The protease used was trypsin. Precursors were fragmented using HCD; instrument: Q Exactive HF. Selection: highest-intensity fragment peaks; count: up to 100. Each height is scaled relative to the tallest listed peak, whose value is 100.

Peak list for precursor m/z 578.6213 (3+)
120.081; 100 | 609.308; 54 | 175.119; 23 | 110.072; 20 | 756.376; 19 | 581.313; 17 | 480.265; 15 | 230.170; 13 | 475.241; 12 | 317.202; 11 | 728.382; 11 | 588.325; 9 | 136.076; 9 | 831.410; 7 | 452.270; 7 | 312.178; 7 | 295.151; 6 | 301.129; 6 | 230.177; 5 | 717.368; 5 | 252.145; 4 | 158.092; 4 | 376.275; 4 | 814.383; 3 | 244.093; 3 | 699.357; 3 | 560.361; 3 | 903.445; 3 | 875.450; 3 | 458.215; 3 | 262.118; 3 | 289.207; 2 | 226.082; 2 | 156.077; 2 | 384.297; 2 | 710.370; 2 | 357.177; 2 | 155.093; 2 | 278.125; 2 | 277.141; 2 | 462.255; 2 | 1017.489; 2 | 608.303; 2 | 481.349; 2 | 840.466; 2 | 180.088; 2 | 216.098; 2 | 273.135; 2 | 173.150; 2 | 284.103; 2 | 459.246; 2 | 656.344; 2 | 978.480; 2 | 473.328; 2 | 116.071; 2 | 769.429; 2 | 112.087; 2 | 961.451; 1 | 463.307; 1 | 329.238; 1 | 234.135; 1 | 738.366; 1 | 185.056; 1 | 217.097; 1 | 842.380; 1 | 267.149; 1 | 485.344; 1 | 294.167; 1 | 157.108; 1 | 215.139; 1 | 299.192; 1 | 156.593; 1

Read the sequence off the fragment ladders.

Precursor record: m/z 578.6213 | charge 3+ | neutral mass 1732.842 Da.

y series read C-terminus first; origin at water plus a proton (19.018):
y1 175.119: +156.101 = R
y2 312.178: +137.059 = H
y3 475.241: +163.063 = Y
y4 588.325: +113.084 = L/I
y5 717.368: +129.043 = E
y6 831.410: +114.042 = N
y7 978.480: +147.070 = F
Remaining mass between the last y ion and MH+: 755.37 = a gap that this step does not resolve

With a proton (1.007) as the starting point, the b ladder from the N-terminus reads:
b1 317.202: +316.195 = S with the terminal +229.16
b2 480.265: +163.063 = Y
b3 609.308: +129.043 = E
b4 756.376: +147.068 = F
b5 903.445: +147.069 = F
b6 1017.489: +114.044 = N

The matching peptide is (tmt)-SYEFFNELYHR; 1732.841 Da is its calculated mass. Caveat: nothing in these steps tells L from I.

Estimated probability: 0.99
Fragment ions: 120.081 = imm F; 609.308 = b3; 175.119 = y1; 110.072 = imm H; 756.376 = b4; 581.313 = a3; 480.265 = b2; 230.170 = intact tag; 475.241 = y3; 317.202 = b1; 728.382 = a4; 588.325 = y4; 136.076 = imm Y; 831.410 = y6; 452.270 = a2; 312.178 = y2; 295.151 = y2-NH3; 301.129 = internal YH; 717.368 = y5; 158.092 = y1-NH3; 814.383 = y6-NH3; 244.093 = internal NE; 699.357 = y5-H2O; 903.445 = b5; 875.450 = a5; 458.215 = y3-NH3; 262.118 = internal FN; 289.207 = a1; 226.082 = internal NE-H2O; 357.177 = internal NEL; 462.255 = b2-H2O; 1017.489 = b6; 216.098 = internal NE-CO; 273.135 = internal YH-CO; 978.480 = y7; 112.087 = imm R-NH3; 961.451 = y7-NH3; 738.366 = b4-H2O; 294.167 = y2-H2O; 157.108 = y1-H2O; 156.593 = y2++